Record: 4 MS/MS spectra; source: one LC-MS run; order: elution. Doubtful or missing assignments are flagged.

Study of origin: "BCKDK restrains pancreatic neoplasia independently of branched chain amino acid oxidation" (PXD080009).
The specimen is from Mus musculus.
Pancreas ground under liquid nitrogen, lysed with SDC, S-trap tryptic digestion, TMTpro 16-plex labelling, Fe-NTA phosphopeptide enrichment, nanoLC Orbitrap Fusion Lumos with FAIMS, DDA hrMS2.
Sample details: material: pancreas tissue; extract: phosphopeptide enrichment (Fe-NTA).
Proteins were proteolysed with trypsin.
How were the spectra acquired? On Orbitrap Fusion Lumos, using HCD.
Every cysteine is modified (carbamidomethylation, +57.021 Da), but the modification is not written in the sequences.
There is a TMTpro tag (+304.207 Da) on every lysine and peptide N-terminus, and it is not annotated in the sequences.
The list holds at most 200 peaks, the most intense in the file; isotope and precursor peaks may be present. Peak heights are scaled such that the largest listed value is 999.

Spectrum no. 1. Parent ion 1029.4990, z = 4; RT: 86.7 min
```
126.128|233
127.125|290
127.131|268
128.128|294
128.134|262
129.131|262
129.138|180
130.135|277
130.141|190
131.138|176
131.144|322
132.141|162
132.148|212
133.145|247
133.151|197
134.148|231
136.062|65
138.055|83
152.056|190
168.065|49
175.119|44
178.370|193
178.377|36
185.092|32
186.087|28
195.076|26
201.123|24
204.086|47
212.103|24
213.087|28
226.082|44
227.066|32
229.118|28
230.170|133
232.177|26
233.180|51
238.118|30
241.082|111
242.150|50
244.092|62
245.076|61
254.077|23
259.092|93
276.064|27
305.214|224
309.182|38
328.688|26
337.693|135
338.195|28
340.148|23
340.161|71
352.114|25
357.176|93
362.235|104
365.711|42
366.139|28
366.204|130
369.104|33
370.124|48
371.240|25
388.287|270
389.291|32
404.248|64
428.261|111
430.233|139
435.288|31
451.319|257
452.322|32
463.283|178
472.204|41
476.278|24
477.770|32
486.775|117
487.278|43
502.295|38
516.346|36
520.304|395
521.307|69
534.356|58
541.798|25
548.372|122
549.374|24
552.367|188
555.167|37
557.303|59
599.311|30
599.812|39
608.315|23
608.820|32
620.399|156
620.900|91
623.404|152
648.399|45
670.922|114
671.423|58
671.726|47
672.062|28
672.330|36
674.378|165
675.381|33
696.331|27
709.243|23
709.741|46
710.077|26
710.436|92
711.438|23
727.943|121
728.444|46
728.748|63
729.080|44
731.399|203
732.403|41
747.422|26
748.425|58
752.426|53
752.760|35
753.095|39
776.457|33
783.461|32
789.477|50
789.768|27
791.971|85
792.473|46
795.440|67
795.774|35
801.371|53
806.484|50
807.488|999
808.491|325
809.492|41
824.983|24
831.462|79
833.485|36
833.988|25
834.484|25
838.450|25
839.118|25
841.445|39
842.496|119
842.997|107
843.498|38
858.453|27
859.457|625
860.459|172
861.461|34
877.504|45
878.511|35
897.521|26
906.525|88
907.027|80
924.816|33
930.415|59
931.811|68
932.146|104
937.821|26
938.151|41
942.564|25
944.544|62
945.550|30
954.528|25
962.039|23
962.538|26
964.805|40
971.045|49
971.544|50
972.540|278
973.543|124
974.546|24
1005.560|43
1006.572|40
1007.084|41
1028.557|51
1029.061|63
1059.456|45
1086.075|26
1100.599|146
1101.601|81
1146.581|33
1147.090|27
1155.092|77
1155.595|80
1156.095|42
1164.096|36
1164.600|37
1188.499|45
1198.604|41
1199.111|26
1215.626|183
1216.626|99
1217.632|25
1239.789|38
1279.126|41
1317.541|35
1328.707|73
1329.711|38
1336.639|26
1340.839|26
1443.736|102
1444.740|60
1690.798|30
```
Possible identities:
* GTGPGGQLQDLDCSS(ph)SDDEGATQNTKPSATK: 45%
* GTGPGGQLQDLDCSSS(ph)DDEGATQNTKPSATK: 40%
* GTGPGGQLQDLDCS(ph)SSDDEGATQNTKPSATK: 15%
The fragments leave the site open.
Observed mass: 4113.967 Da
Matched peaks (best match): 126.128 = tag reporter, 127.125 = tag reporter, 127.131 = tag reporter, 128.128 = tag reporter, 128.134 = tag reporter, 129.131 = tag reporter, 129.138 = tag reporter, 130.135 = tag reporter, 130.141 = tag reporter, 131.138 = tag reporter, 131.144 = tag reporter, 132.141 = tag reporter, 132.148 = tag reporter, 133.145 = tag reporter, 133.151 = tag reporter, 134.148 = tag reporter, 185.092 = int PS, 186.087 = int GQ, 201.123 = int DL-CO, 212.103 = int GPG, 227.066 = int DE-H2O, 229.118 = int DL, 242.150 = int QL, 244.092 = int QD, 245.076 = int DE, 276.064 = int DC, 305.214 = cleaved tag, 340.161 = int PGGQ, 357.176 = int LQD, 362.235 = b1, 404.248 = y5^2+, 435.288 = a2, 451.319 = y1, 452.322 = y1 M+1, 463.283 = b2, 472.204 = int QDLD, 502.295 = b3-H2O, 520.304 = b3, 521.307 = b3 M+1, 534.356 = y2-H2O, 552.367 = y2, 620.399 = y6^2+, 620.900 = y6^2+ M+1, 623.404 = y3, 648.399 = int NTK, 670.922 = y7^2+, 671.423 = y7^2+ M+1, 674.378 = b5, 675.381 = b5 M+1, 710.436 = y4, 711.438 = y4 M+1, 727.943 = y8^2+, 728.444 = y8^2+ M+1, 731.399 = b6, 732.403 = b6 M+1, 776.457 = int QNTK, 783.461 = y9-NH3^2+, 789.477 = y5-H2O, 791.971 = y9^2+, 792.473 = y9^2+ M+1, 807.488 = y5, 808.491 = y5 M+1, 809.492 = y5 M+2, 831.462 = a7, 833.485 = y10-H2O^2+, 833.988 = y10-H2O^2+ M+1, 834.484 = y10-H2O^2+ M+2, 841.445 = b7-H2O, 842.496 = y10^2+, 842.997 = y10^2+ M+1, 843.498 = y10^2+ M+2, 859.457 = b7, 860.459 = b7 M+1, 861.461 = b7 M+2, 897.521 = y12-H2O^2+, 906.525 = y12^2+, 907.027 = y12^2+ M+1, 944.544 = a8, 945.550 = a8 M+1, 954.528 = b8-H2O, 962.039 = y13-H2O^2+, 962.538 = y13-H2O^2+ M+1, 971.045 = y13^2+, 971.544 = y13^2+ M+1, 972.540 = b8, 973.543 = b8 M+1, 974.546 = b8 M+2, 1086.075 = y15^2+, 1100.599 = b9, 1101.601 = b9 M+1, 1164.096 = y17-H3PO4^2+, 1164.600 = y17-H3PO4^2+ M+1, 1198.604 = b10-NH3, 1215.626 = b10, 1216.626 = b10 M+1, 1217.632 = b10 M+2, 1239.789 = y6, 1328.707 = b11, 1329.711 = b11 M+1, 1340.839 = y7, 1443.736 = b12, 1444.740 = b12 M+1, 1690.798 = b14

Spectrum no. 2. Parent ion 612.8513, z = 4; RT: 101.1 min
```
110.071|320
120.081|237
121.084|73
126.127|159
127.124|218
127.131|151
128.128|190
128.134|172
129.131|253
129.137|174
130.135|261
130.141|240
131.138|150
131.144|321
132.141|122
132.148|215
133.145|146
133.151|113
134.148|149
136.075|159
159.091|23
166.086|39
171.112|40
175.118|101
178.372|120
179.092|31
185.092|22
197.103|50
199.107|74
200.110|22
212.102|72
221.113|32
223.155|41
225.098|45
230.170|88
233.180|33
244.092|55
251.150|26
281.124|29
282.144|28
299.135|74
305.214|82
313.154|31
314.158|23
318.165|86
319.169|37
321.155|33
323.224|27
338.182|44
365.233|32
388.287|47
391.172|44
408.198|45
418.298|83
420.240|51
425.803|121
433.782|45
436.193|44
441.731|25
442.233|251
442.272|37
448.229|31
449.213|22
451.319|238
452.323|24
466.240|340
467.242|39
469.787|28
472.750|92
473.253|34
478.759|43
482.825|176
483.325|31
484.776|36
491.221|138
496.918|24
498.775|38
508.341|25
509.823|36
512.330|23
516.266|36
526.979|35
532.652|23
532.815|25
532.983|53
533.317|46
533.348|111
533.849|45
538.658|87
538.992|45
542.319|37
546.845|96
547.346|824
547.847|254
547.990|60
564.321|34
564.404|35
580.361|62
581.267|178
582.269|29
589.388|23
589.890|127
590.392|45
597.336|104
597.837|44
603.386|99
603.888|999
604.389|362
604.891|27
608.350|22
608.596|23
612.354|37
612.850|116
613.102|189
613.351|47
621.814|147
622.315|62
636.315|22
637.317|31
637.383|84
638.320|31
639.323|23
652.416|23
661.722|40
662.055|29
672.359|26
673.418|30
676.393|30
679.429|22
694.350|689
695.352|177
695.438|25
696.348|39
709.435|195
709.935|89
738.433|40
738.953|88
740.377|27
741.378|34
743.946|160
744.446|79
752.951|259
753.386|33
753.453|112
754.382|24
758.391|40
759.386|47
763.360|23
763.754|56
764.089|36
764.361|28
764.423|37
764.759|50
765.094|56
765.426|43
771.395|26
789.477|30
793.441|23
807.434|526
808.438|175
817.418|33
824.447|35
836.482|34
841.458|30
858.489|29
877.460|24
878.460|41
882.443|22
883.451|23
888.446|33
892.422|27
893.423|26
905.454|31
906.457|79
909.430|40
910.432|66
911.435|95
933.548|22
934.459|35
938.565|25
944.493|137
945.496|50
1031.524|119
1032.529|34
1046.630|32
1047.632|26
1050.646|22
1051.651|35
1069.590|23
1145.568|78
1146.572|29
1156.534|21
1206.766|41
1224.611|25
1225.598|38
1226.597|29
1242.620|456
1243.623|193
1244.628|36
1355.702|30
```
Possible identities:
* LKNEIPNSHILDQYR: 99%
Precursor mass error: -0.9 ppm | Observed mass: 2447.376 Da
Matched peaks: 110.071 = imm H, 126.127 = tag reporter, 127.124 = tag reporter, 127.131 = tag reporter, 128.128 = tag reporter, 128.134 = tag reporter, 129.131 = tag reporter, 129.137 = tag reporter, 130.135 = tag reporter, 130.141 = tag reporter, 131.138 = tag reporter, 131.144 = tag reporter, 132.141 = tag reporter, 132.148 = tag reporter, 133.145 = tag reporter, 133.151 = tag reporter, 134.148 = tag reporter, 136.075 = imm Y, 175.118 = y1, 197.103 = int SH-CO, 212.102 = int PN, 223.155 = int HI-CO, 225.098 = int SH, 244.092 = int NE, 251.150 = int HI, 281.124 = int PNS-H2O, 299.135 = int PNS, 305.214 = cleaved tag, 321.155 = y2-NH3, 338.182 = y2, 418.298 = b1, 425.803 = b2^2+, 436.193 = int PNSH, 448.229 = y3-H2O, 449.213 = y3-NH3, 466.240 = y3, 467.242 = y3 M+1, 472.750 = y7^2+, 473.253 = y7^2+ M+1, 482.825 = b3^2+, 483.325 = b3^2+ M+1, 516.266 = y8^2+, 547.346 = b4^2+, 547.847 = b4^2+ M+1, 547.990 = b9^3+, 581.267 = y4, 582.269 = y4 M+1, 603.888 = b5^2+, 604.389 = b5^2+ M+1, 604.891 = b5^2+ M+2, 608.350 = precursor-H2O^4+, 608.596 = precursor-NH3^4+, 612.850 = precursor^4+, 613.102 = precursor^4+ M+1, 613.351 = precursor^4+ M+2, 621.814 = y10^2+, 622.315 = y10^2+ M+1, 652.416 = b6^2+, 661.722 = b12^3+, 662.055 = b12^3+ M+1, 676.393 = int KNE, 694.350 = y5, 695.352 = y5 M+1, 709.435 = b7^2+, 709.935 = b7^2+ M+1, 743.946 = b8-H2O^2+, 744.446 = b8-H2O^2+ M+1, 752.951 = b8^2+, 753.453 = b8^2+ M+1, 789.477 = int KNEI, 807.434 = y6, 808.438 = y6 M+1, 944.493 = y7, 945.496 = y7 M+1, 1031.524 = y8, 1032.529 = y8 M+1, 1145.568 = y9, 1146.572 = y9 M+1, 1206.766 = b5, 1224.611 = y10-H2O, 1225.598 = y10-NH3, 1226.597 = y10-NH3 M+1, 1242.620 = y10, 1243.623 = y10 M+1, 1244.628 = y10 M+2, 1355.702 = y11

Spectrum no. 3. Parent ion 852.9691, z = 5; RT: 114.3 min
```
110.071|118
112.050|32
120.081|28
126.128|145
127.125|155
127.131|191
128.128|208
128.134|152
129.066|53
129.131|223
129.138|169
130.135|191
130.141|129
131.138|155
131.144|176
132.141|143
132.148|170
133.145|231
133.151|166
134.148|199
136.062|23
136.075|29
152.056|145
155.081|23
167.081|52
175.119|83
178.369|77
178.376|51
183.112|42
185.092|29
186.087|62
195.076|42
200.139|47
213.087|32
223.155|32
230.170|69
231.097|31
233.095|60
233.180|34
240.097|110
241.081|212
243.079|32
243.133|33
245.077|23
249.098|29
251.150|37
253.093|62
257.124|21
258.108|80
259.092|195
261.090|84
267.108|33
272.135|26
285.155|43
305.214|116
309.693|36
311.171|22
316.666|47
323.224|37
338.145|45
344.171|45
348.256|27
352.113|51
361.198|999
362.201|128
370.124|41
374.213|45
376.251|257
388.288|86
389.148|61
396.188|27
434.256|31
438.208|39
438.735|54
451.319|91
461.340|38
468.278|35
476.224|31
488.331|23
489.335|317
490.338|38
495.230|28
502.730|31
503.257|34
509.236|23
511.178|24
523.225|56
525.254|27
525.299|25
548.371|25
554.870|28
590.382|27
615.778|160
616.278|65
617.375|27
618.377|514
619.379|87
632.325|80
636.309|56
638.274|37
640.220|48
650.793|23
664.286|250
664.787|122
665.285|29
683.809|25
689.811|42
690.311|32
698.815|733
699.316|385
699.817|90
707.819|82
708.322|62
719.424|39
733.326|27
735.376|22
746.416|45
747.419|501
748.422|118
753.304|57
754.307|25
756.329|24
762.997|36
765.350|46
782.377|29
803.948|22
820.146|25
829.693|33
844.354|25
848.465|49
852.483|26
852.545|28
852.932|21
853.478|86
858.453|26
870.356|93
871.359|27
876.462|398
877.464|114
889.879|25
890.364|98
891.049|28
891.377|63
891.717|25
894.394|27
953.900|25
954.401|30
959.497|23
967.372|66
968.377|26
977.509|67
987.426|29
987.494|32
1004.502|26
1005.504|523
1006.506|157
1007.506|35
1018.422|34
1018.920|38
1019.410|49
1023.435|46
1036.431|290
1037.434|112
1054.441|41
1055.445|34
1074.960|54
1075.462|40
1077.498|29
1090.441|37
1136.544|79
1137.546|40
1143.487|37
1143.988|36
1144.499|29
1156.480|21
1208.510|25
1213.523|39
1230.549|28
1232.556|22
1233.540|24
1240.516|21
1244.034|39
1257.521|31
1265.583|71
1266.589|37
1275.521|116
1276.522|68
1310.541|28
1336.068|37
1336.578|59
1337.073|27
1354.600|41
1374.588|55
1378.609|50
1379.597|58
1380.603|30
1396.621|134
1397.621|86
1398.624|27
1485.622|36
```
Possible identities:
* ALEEEEMEQVGQAEHLEEEHDPS(ph)PEEQDRDWR: 99%
Precursor mass error: -2.3 ppm | Observed mass: 4259.809 Da
Matched peaks: 110.071 = imm H, 126.128 = tag reporter, 127.125 = tag reporter, 127.131 = tag reporter, 128.128 = tag reporter, 128.134 = tag reporter, 129.131 = tag reporter, 129.138 = tag reporter, 130.135 = tag reporter, 130.141 = tag reporter, 131.138 = tag reporter, 131.144 = tag reporter, 132.141 = tag reporter, 132.148 = tag reporter, 133.145 = tag reporter, 133.151 = tag reporter, 134.148 = tag reporter, 175.119 = y1, 185.092 = int DP-CO, 186.087 = int GQ, 213.087 = int DP, 223.155 = int HL-CO, 231.097 = int EE-CO, 233.095 = int EM-CO, 240.097 = int EQ-H2O, 241.081 = int EE-H2O, 243.079 = int EM-H2O, 243.133 = int LE, 249.098 = int EH-H2O, 251.150 = int HL, 253.093 = int HD, 257.124 = int GQA, 258.108 = int EQ, 259.092 = int EE, 261.090 = int EM, 267.108 = int EH, 272.135 = int DR, 285.155 = int QVG, 305.214 = cleaved tag, 316.666 = y4^2+, 338.145 = int AEH, 344.171 = y2-NH3, 348.256 = a1, 361.198 = y2, 362.201 = y2 M+1, 376.251 = b1, 389.148 = int MEQ, 438.208 = y6^2+, 461.340 = a2, 476.224 = y3, 489.335 = b2, 490.338 = b2 M+1, 502.730 = y7^2+, 509.236 = int EHLE, 511.178 = int EEHD, 590.382 = a3, 615.778 = y9^2+, 616.278 = y9^2+ M+1, 618.377 = b3, 619.379 = b3 M+1, 632.325 = y4, 698.815 = y11-H3PO4^2+, 699.316 = y11-H3PO4^2+ M+1, 699.817 = y11-H3PO4^2+ M+2, 719.424 = a4, 747.419 = b4, 748.422 = b4 M+1, 756.329 = y12-H3PO4^2+, 848.465 = a5, 858.453 = b5-H2O, 876.462 = b5, 877.464 = b5 M+1, 953.900 = y15-H3PO4^2+, 954.401 = y15-H3PO4^2+ M+1, 977.509 = a6, 987.426 = y7-NH3, 987.494 = b6-H2O, 1005.504 = b6, 1006.506 = b6 M+1, 1007.506 = b6 M+2, 1018.422 = y16-H3PO4^2+, 1018.920 = y16-H3PO4^2+ M+1, 1074.960 = y17-H3PO4^2+, 1075.462 = y17-H3PO4^2+ M+1, 1136.544 = b7, 1137.546 = b7 M+1, 1143.487 = y18-H3PO4^2+, 1143.988 = y18-H3PO4^2+ M+1, 1144.499 = y18-H3PO4^2+ M+2, 1213.523 = y9-NH3, 1230.549 = y9, 1265.583 = b8, 1266.589 = b8 M+1, 1336.068 = y22-H3PO4^2+, 1336.578 = y22-H3PO4^2+ M+1, 1337.073 = y22-H3PO4^2+ M+2, 1396.621 = y11-H3PO4, 1397.621 = y11-H3PO4 M+1, 1398.624 = y11-H3PO4 M+2

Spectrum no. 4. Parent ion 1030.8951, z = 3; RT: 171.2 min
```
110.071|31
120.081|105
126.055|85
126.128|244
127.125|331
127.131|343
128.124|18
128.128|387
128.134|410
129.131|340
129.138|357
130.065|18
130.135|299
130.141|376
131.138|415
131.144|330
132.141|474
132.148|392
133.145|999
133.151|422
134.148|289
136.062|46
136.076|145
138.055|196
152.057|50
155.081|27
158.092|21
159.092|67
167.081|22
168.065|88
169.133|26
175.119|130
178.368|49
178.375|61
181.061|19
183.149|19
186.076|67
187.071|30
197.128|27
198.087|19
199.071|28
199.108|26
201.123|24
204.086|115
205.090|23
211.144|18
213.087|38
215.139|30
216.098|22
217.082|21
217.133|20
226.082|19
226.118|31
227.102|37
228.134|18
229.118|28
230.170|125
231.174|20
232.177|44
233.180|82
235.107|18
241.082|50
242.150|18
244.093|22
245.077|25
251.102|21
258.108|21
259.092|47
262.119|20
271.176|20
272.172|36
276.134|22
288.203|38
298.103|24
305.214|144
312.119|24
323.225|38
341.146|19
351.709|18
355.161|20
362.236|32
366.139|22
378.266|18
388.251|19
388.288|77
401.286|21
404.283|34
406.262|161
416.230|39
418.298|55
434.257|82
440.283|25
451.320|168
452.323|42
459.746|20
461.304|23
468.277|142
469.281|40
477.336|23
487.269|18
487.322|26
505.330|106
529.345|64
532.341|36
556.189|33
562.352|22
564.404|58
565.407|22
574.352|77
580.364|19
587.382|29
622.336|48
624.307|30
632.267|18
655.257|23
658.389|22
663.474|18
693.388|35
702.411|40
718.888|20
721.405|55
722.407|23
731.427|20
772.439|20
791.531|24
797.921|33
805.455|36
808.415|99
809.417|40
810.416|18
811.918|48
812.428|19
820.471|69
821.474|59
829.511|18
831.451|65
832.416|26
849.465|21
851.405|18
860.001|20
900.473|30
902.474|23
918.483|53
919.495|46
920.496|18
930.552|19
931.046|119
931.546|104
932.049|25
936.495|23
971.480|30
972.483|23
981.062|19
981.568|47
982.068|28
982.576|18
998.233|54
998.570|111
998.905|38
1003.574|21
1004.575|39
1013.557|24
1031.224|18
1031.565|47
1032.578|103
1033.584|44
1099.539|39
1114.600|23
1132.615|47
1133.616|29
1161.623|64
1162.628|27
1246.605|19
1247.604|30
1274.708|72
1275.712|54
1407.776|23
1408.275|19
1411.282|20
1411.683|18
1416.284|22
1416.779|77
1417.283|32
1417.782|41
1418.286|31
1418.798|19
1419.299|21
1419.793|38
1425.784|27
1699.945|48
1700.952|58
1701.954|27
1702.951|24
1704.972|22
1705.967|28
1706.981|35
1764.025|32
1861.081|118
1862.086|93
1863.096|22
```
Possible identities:
* TVS(ph)QESLTPGKLEINFEQLLR: 99%
Precursor mass error: -0.8 ppm | Observed mass: 3089.663 Da
Matched peaks: 120.081 = imm F, 126.128 = tag reporter, 127.125 = tag reporter, 127.131 = tag reporter, 128.124 = tag reporter, 128.128 = tag reporter, 128.134 = tag reporter, 129.131 = tag reporter, 129.138 = tag reporter, 130.135 = tag reporter, 130.141 = tag reporter, 131.138 = tag reporter, 131.144 = tag reporter, 132.141 = tag reporter, 132.148 = tag reporter, 133.145 = tag reporter, 133.151 = tag reporter, 134.148 = tag reporter, 158.092 = y1-NH3, 175.119 = y1, 271.176 = y2-NH3, 288.203 = y2, 305.214 = cleaved tag, 378.266 = a1, 401.286 = y3, 406.262 = b1, 477.336 = a2, 487.322 = b2-H2O, 505.330 = b2, 529.345 = y4, 574.352 = b3-H3PO4, 587.382 = int PGK, 658.389 = y5, 702.411 = b4-H3PO4, 805.455 = y6, 829.511 = int PGKLE, 831.451 = b5-H3PO4, 860.001 = b11-H3PO4^2+, 900.473 = b11-NH3^2+, 902.474 = y7-NH3, 918.483 = b6-H3PO4, 931.046 = y13^2+, 931.546 = y13^2+ M+1, 932.049 = y13^2+ M+2, 981.062 = b13-H3PO4^2+, 981.568 = y14^2+, 982.068 = y14^2+ M+1, 982.576 = y14^2+ M+2, 998.233 = precursor-H3PO4^3+, 998.570 = precursor-H3PO4^3+ M+1, 998.905 = precursor-H3PO4^3+ M+2, 1032.578 = y8, 1033.584 = y8 M+1, 1132.615 = b8-H3PO4, 1133.616 = b8-H3PO4 M+1, 1161.623 = y9, 1162.628 = y9 M+1, 1274.708 = y10, 1275.712 = y10 M+1, 1764.025 = y12, 1861.081 = y13, 1862.086 = y13 M+1, 1863.096 = y13 M+2